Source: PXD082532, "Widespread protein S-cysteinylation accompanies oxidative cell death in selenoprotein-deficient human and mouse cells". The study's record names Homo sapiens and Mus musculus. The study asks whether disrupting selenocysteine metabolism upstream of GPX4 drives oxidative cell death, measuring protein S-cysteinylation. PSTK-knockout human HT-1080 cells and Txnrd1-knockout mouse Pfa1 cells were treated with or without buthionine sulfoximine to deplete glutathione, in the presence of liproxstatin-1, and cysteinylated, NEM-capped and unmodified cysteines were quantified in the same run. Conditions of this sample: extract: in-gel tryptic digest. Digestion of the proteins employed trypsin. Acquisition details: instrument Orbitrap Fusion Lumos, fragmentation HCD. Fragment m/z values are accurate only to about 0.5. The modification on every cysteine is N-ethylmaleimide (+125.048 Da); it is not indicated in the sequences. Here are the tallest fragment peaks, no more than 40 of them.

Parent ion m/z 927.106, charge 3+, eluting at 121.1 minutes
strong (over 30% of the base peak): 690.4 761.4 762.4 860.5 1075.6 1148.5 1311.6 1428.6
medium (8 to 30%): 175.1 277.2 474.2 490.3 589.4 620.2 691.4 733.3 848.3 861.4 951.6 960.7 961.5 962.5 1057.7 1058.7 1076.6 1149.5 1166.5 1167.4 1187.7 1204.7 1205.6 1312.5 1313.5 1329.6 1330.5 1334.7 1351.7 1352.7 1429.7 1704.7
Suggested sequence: unknown
Measured neutral mass: 2778.296 Da